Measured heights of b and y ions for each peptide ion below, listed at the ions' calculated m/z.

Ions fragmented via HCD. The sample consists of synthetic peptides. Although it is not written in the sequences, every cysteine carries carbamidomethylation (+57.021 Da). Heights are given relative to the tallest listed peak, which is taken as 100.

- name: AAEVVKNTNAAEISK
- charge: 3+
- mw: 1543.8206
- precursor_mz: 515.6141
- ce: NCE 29
m/z | INTENSITY [%] | annotation
143.081 | 91 | b2
147.113 | 12 | y1
234.145 | 38 | y2
272.124 | 39 | b3
347.229 | 23 | y3
371.193 | 12 | b4
464.248 | 3 | b9^2
470.261 | 2 | b5
476.271 | 27 | y4
499.767 | 6 | b10^2
538.291 | 74 | y10^2
547.309 | 36 | y5
587.825 | 76 | y11^2
618.346 | 40 | y6
637.359 | 60 | y12^2
701.880 | 100 | y13^2
712.399 | 2 | b7
732.389 | 19 | y7
737.399 | 22 | y14^2
813.446 | 2 | b8
833.436 | 17 | y8
927.489 | 6 | b9
947.479 | 66 | y9
1075.574 | 17 | y10
1174.643 | 3 | y11

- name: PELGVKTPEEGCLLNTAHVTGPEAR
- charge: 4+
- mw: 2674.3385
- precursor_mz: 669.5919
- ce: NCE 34
m/z | INTENSITY [%] | annotation
175.119 | 28 | y1
227.103 | 100 | b2
246.156 | 35 | y2
340.187 | 18 | b3
363.213 | 3 | b7^2
397.208 | 12 | b4
411.740 | 3 | b8^2
433.728 | 26 | y8^2
469.246 | 5 | y9^2
472.251 | 9 | y4
476.261 | 3 | b9^2
496.277 | 12 | b5
519.770 | 6 | y10^2
529.273 | 27 | y5
569.293 | 4 | b11^2
576.791 | 17 | y11^2
624.372 | 4 | b6
630.321 | 81 | y6
633.333 | 23 | y12^2
649.308 | 9 | b12^2
650.983 | 14 | y18^3
689.875 | 13 | y13^2
705.850 | 4 | b13^2
725.419 | 9 | b7
727.364 | 6 | y20^3
729.389 | 46 | y7
735.372 | 4 | b21^3
762.392 | 6 | b14^2
769.891 | 5 | y14^2
779.394 | 7 | y22^3
798.402 | 21 | y15^2
817.088 | 10 | y23^3
860.103 | 7 | y24^3
862.923 | 10 | y16^2
866.448 | 38 | y8
927.444 | 6 | y17^2
937.485 | 13 | y9
975.971 | 38 | y18^2
1026.494 | 10 | y19^2
1038.533 | 9 | y10
1080.557 | 4 | b10
1152.576 | 15 | y11
1265.660 | 6 | y12

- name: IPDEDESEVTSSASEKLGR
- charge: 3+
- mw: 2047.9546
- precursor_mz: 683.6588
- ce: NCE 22
m/z | INTENSITY [%] | annotation
175.119 | 5 | y1
211.144 | 16 | b2
232.140 | 5 | y2
237.163 | 4 | y4^2
326.171 | 5 | b3
380.719 | 3 | y7^2
424.235 | 6 | y8^2
455.214 | 4 | b4
467.751 | 10 | y9^2
473.319 | 6 | y4
518.275 | 15 | y10^2
567.809 | 10 | y11^2
570.241 | 9 | b5
602.362 | 5 | y5
632.331 | 4 | y12^2
675.847 | 20 | y13^2
689.394 | 21 | y6
699.283 | 3 | b6
740.368 | 20 | y14^2
760.431 | 11 | y7
797.881 | 27 | y15^2
847.463 | 6 | y8
862.403 | 21 | y16^2
915.358 | 14 | b8
919.916 | 100 | y17^2
934.495 | 14 | y9
937.929 | 3 | b18^2
968.443 | 94 | y18^2
1014.426 | 8 | b9
1035.543 | 10 | y10

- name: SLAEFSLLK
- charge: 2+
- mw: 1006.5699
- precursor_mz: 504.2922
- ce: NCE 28
m/z | INTENSITY [%] | annotation
147.113 | 3 | y1
201.123 | 32 | b2
260.197 | 3 | y2
272.160 | 5 | b3
373.281 | 2 | y3
401.203 | 1 | b4
404.234 | 1 | y7^2
460.313 | 4 | y4
460.776 | 1 | y8^2
548.271 | 3 | b5
607.381 | 14 | y5
736.424 | 21 | y6
807.461 | 100 | y7
920.545 | 1 | y8

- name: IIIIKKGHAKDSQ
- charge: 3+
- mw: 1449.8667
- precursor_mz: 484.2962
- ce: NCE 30
m/z | INTENSITY [%] | annotation
147.076 | 5 | y1
227.175 | 25 | b2
234.108 | 4 | y2
340.259 | 3 | b3
343.167 | 1 | y6^2
349.135 | 1 | y3
355.270 | 1 | b6^2
371.678 | 1 | y7^2
435.725 | 3 | y8^2
477.230 | 3 | y4
499.773 | 20 | y9^2
548.267 | 4 | y5
556.315 | 30 | y10^2
609.390 | 1 | b11^2
612.857 | 100 | y11^2
652.906 | 1 | b12^2
669.399 | 22 | y12^2
685.326 | 2 | y6
742.348 | 8 | y7
870.443 | 7 | y8
998.538 | 4 | y9
1111.622 | 1 | y10

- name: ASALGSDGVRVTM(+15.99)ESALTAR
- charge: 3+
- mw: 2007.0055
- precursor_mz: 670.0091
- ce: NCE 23
m/z | INTENSITY [%] | annotation
159.076 | 3 | b2
175.119 | 1 | y1
230.114 | 7 | b3
343.198 | 9 | b4
347.204 | 1 | y3
400.219 | 2 | b5
447.721 | 1 | y8^2
457.738 | 1 | b10^2
460.288 | 3 | y4
498.245 | 2 | y9^2
507.272 | 1 | b11^2
531.325 | 1 | y5
547.779 | 1 | y10^2
602.278 | 2 | b7
618.357 | 1 | y6
625.830 | 5 | y11^2
631.314 | 1 | b13^2
675.364 | 2 | y12^2
703.875 | 9 | y13^2
747.400 | 2 | y7
761.388 | 11 | y14^2
804.904 | 22 | y15^2
833.415 | 100 | y16^2
889.957 | 23 | y17^2
894.435 | 2 | y8
925.475 | 15 | y18^2
968.991 | 2 | y19^2
995.483 | 1 | y9

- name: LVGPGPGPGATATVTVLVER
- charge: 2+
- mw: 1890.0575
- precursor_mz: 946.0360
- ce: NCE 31
m/z | INTENSITY [%] | annotation
175.119 | 13 | y1
213.160 | 3 | b2
270.181 | 4 | b3
304.162 | 6 | y2
403.230 | 6 | y3
424.255 | 3 | b5
516.314 | 12 | y4
578.330 | 4 | b7
615.382 | 4 | y5
657.375 | 19 | y13^2
685.886 | 5 | y14^2
716.430 | 13 | y6
734.412 | 75 | y15^2
762.923 | 16 | y16^2
803.441 | 2 | b10
811.449 | 80 | y17^2
815.499 | 8 | y7
839.960 | 100 | y18^2
889.494 | 2 | y19^2
916.546 | 18 | y8
987.583 | 20 | y9
1076.573 | 1 | b13
1088.631 | 36 | y10
1159.668 | 11 | y11
1216.690 | 10 | y12
1313.742 | 54 | y13
1370.764 | 16 | y14
1467.817 | 26 | y15
1524.838 | 17 | y16
1621.891 | 1 | y17
1678.912 | 3 | y18

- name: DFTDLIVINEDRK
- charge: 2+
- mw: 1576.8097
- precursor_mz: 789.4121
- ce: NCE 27
m/z | INTENSITY [%] | annotation
147.113 | 3 | y1
263.103 | 24 | b2
303.214 | 17 | y2
364.150 | 9 | b3
418.241 | 6 | y3
437.243 | 1 | y7^2
479.177 | 34 | b4
493.785 | 3 | y8^2
547.283 | 5 | y4
550.327 | 12 | y9^2
592.261 | 53 | b5
607.841 | 8 | y10^2
658.364 | 28 | y11^2
661.326 | 38 | y5
705.345 | 32 | b6
716.359 | 1 | b12^2
731.899 | 12 | y12^2
774.410 | 58 | y6
804.414 | 18 | b7
873.479 | 100 | y7
917.498 | 4 | b8
986.563 | 56 | y8
1099.647 | 14 | y9
1160.583 | 2 | b10
1214.674 | 13 | y10
1315.722 | 9 | y11
1431.711 | 2 | b12

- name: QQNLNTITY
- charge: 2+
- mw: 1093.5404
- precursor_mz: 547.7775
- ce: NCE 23
m/z | INTENSITY [%] | annotation
182.081 | 100 | y1
283.129 | 67 | y2
598.294 | 3 | b5
699.342 | 16 | b6
812.426 | 16 | b7

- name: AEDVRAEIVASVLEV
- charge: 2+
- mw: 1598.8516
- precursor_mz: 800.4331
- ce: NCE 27
m/z | INTENSITY [%] | annotation
118.086 | 3 | y1
201.087 | 3 | b2
247.129 | 26 | y2
360.213 | 37 | y3
442.727 | 7 | b8^2
459.281 | 4 | y4
492.261 | 36 | b9^2
527.780 | 33 | b10^2
546.313 | 6 | y5
571.296 | 57 | b11^2
617.350 | 3 | y6
620.830 | 22 | b12^2
677.372 | 22 | b13^2
741.894 | 7 | b14^2
771.363 | 11 | b7
884.447 | 38 | b8
983.516 | 48 | b9
1054.553 | 41 | b10
1141.585 | 45 | b11
1240.653 | 100 | b12
1353.737 | 53 | b13
1482.780 | 2 | b14

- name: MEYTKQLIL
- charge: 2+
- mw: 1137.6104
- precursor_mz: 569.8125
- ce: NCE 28
m/z | INTENSITY [%] | annotation
132.102 | 28 | y1
245.186 | 22 | y2
261.090 | 79 | b2
358.270 | 1 | y3
391.181 | 5 | b6^2
424.154 | 9 | b3
439.771 | 2 | y7^2
447.723 | 26 | b7^2
486.329 | 3 | y4
504.265 | 5 | b8^2
525.201 | 9 | b4
614.424 | 11 | y5
653.296 | 9 | b5
715.471 | 17 | y6
781.355 | 32 | b6
878.535 | 46 | y7
894.439 | 100 | b7
1007.523 | 27 | b8